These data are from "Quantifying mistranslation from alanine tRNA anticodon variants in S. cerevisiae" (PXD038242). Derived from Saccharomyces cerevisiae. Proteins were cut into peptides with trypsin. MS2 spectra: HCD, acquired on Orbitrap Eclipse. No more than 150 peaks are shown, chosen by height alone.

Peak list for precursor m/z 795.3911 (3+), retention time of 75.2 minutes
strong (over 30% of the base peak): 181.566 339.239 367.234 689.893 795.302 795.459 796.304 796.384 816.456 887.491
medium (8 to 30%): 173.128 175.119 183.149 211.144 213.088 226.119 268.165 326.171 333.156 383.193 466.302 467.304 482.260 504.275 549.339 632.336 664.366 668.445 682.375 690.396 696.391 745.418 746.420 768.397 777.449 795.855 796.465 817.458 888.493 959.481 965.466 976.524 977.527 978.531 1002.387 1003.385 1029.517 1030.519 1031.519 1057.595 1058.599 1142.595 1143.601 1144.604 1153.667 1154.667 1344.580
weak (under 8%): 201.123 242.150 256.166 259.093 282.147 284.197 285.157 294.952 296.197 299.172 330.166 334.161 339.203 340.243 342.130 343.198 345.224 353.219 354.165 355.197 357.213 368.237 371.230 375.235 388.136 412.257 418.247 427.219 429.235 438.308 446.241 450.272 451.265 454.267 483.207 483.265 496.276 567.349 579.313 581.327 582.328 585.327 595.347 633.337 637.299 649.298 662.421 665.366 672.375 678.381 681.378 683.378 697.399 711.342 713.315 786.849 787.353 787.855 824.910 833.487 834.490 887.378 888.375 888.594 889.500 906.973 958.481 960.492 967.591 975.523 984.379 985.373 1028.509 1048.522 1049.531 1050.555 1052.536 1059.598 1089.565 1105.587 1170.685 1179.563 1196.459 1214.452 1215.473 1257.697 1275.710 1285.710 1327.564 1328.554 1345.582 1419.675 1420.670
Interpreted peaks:
887.491	y8
816.456	y7
1057.595	y9
888.493	y8 iso1
745.418	y6
632.336	y5
1153.667	y10-NH3
175.119	y1
817.458	y7 iso1
1058.599	y9 iso1
1002.387	b8
326.171	int PDL
1154.667	y10-NH3 iso1
504.275	y4
746.420	y6 iso1
1003.385	b8 iso1
889.500	y8 iso2
375.235	y3
1214.452	b10
1327.564	b11
496.276	int PDLK[Acetyl]
984.379	b8-H2O
256.166	int AAI
1170.685	y10
354.165	b3-NH3
1196.459	b10-H2O
483.207	b4-NH3
1285.710	y11
343.198	a3
1059.598	y9 iso2
342.130	int EDP
388.136	int EEE
633.337	y5 iso1
330.166	int ESL
Peptide: QEIEEEEDPDLK[Acetyl]AAIQESLR, 0.99
Modifications: acetylation on K12 | Theoretical neutral mass: 2383.1391 Da | Bond coverage: 11 of 19 | Protein match: Vacuolar protein sorting-associated protein 27 (VPS27, P40343) | Position in protein: 296-315 | Organism: Saccharomyces cerevisiae | Precursor neutral mass: 2383.151 Da | Residues whose order the peaks leave open: Q1-D8, S18-L19